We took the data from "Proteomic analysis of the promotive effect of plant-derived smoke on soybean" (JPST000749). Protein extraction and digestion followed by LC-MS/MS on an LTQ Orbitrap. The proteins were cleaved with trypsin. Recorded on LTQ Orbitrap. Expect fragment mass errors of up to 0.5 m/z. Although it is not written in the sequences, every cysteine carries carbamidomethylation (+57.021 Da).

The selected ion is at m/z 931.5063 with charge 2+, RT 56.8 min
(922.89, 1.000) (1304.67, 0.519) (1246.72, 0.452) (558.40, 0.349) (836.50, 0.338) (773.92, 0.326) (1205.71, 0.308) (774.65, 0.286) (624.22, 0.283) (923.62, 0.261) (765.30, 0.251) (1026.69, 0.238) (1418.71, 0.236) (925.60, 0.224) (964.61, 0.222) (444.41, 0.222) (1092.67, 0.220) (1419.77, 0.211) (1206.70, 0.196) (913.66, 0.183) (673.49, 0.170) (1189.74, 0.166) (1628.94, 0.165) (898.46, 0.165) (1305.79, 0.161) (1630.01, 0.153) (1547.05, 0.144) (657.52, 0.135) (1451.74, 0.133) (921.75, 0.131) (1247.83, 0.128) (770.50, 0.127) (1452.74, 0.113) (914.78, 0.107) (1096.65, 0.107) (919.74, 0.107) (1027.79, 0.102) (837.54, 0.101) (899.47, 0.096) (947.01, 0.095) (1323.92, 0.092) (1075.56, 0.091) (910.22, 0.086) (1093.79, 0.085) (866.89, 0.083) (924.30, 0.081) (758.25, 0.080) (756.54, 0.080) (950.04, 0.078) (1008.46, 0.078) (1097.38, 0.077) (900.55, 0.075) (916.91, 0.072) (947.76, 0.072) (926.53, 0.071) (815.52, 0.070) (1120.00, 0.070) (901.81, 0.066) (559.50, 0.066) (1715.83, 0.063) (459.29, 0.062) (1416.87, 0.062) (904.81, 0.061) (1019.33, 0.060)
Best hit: VPTLFVLQQYDNPLSK
How sure: 99%
Next best: none
Modified residues: none | Calculated mass: 1860.9985 Da | Precursor mass error: -0.3 ppm | Explained intensity: 60% | Backbone bonds with an ion: 10 of 15 | Precursor neutral mass: 1860.998 Da | Order not shown by the fragments: V1-L4, D11-N12, P13-L14
Annotated peaks:
y4 444.41
y6 673.49
y7 836.50
y8 964.61
y9 1092.67
y10 1205.71
y11 1304.67
y12 1451.74
b6 657.52
b7 770.50
b8 898.46
b9 1026.69
b10 1189.74
b12 1418.71
b14 1628.94
b15 1715.83
y9-NH3 1075.56
y13-H2O 2+ 773.92
y5 or b5 558.40
precursor-H2O 2+ 922.89
y7 13C 837.54
b8 13C 899.47
b9 13C 1027.79
y9 13C 1093.79
y10 13C 1206.70
y11 13C 1305.79
b12 13C 1419.77
y12 13C 1452.74
b14 13C 1630.01